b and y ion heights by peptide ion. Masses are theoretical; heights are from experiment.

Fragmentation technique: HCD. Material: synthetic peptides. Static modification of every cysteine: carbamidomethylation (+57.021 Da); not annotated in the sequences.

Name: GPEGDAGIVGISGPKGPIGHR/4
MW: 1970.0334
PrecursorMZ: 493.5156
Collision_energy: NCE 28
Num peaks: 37
155.081 27 b2
175.119 24 y1
185.103 2 y3^2+
284.124 30 b3
290.172 4 y5^2+
312.178 3 y2
318.682 3 y6^2+
335.858 15 y10^3+
341.146 8 b4
369.199 37 y3
373.552 22 y11^3+
382.730 5 y7^2+
392.560 24 y12^3+
425.582 69 y13^3+
431.256 42 y8^2+
456.173 50 b5
459.767 112 y9^2+
482.283 8 y4
482.284 8 y15^3+
503.283 437 y10^2+
559.825 131 y11^2+
579.336 35 y5
584.231 199 b7
588.336 999 y12^2+
636.358 47 y6
637.870 473 y13^2+
694.412 23 y14^2+
696.859 11 b16^2+
697.315 198 b8
722.923 30 y15^2+
758.441 9 y16^2+
764.453 4 y7
796.384 16 b9
853.405 43 b10
861.505 8 y8
918.527 7 y9
1005.559 7 y10

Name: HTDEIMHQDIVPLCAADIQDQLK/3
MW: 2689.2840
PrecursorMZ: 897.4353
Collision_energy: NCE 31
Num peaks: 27
147.113 64 y1
239.114 99 b2
260.197 49 y2
388.255 28 y3
432.687 43 b7^2+
496.716 91 b8^2+
503.282 79 y4
554.230 999 b9^2+
596.267 73 b5
610.772 337 b10^2+
631.341 62 y5
660.306 126 b11^2+
686.350 149 y12^2+
727.308 105 b6
744.425 126 y6
859.452 88 y7
864.367 70 b7
930.489 130 y8
992.425 53 b8
1001.526 116 y9
1107.452 70 b9
1161.557 170 y10
1220.536 104 b10
1274.641 82 y11
1319.605 159 b11
1371.694 361 y12
1470.762 47 y13

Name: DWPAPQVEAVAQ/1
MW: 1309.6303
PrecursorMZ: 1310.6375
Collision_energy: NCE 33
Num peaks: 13
147.076 264 y1
218.114 240 y2
302.114 999 b2
399.166 643 b3
470.203 420 b4
794.383 387 b7
841.441 959 y8
923.426 188 b8
994.463 366 b9
1009.531 422 y10
1093.531 328 b10
1164.568 111 b11
1195.611 86 y11

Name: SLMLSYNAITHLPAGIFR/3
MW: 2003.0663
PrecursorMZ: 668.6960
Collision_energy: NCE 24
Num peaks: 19
201.123 361 b2
330.695 15 y6^2+
332.164 314 b3
445.248 45 b4
492.293 14 y4
506.290 16 y9^2+
532.280 15 b5
563.330 25 y5
598.351 23 y11^2+
655.372 104 y12^2+
660.383 178 y6
736.904 261 y13^2+
773.467 36 y7
780.420 999 y14^2+
836.962 758 y15^2+
902.482 679 y16^2+
910.526 38 y8
1011.573 68 y9
1124.657 16 y10

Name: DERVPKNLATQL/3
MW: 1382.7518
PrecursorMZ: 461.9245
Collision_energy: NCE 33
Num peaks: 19
132.102 999 y1
201.093 16 b3^2+
245.077 73 b2
250.627 12 b4^2+
260.160 51 y2
361.208 18 y3
363.201 130 b6^2+
401.178 328 b3
420.222 255 b7^2+
476.764 429 b8^2+
500.246 722 b4
512.283 269 b9^2+
562.807 122 b10^2+
597.299 61 b5
626.836 87 b11^2+
725.394 132 b6
839.437 42 b7
952.521 31 b8
1023.558 9 b9

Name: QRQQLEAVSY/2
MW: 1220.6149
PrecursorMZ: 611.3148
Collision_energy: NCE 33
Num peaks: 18
182.081 708 y1
269.113 944 y2
285.167 52 b2
327.688 107 b5^2+
368.182 18 y3
392.209 285 b6^2+
413.226 59 b3
427.728 208 b7^2+
439.219 15 y4
477.262 20 b8^2+
520.778 41 b9^2+
541.284 192 b4
547.285 16 y9^2+
654.368 157 b5
783.411 526 b6
854.448 999 b7
953.516 615 b8
1040.548 90 b9